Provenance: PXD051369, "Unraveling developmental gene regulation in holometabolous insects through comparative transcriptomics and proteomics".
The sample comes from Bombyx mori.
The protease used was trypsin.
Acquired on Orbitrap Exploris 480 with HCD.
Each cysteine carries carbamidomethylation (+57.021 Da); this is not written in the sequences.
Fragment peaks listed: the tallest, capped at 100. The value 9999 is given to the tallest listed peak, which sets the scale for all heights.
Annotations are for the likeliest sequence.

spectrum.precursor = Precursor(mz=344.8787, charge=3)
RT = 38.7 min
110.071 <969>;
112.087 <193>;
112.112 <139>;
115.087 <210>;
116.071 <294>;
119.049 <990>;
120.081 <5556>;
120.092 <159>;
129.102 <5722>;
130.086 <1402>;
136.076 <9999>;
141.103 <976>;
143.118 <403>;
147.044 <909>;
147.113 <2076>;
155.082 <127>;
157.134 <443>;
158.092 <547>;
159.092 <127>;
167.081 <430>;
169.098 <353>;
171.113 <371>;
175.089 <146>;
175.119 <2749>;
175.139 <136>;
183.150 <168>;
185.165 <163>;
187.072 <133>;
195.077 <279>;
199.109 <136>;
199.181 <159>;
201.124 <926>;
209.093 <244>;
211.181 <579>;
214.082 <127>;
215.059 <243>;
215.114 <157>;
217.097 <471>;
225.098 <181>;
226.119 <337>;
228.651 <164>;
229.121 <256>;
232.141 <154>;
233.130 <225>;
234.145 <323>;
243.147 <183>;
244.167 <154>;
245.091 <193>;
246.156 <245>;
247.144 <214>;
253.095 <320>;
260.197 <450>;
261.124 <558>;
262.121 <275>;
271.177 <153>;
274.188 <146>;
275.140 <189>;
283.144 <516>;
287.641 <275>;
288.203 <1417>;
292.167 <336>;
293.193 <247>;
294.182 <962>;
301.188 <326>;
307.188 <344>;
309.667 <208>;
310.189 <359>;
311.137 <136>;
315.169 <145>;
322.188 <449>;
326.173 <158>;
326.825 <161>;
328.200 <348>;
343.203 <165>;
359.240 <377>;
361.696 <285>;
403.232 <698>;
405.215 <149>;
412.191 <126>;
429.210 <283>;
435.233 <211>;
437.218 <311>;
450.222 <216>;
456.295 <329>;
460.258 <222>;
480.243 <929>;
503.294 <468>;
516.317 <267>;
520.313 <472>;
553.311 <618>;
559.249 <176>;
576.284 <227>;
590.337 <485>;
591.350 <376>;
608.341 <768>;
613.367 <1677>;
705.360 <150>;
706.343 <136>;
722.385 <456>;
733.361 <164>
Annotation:
175.12 y1 +R
288.20 y2 +L
403.23 y3 +D
516.32 y4 +L
613.37 y5 +P
307.19 y5^2
292.17 b2 +KY
158.09 y1-NH3
271.18 y2-NH3
275.14 b2-NH3
326.17 internal-PLD
112.09 immonium R-NH3
136.08 immonium Y
Likeliest peptide: KYKPLDLR (very high, 99%)
Mods: none | Precursor error: +1.5 ppm | Source protein: Large ribosomal subunit protein uL29 (RpL35, Q5UAQ4) | Protein positions: 77-84 | Species: Bombyx mori | Order taken from the database: K1-Y2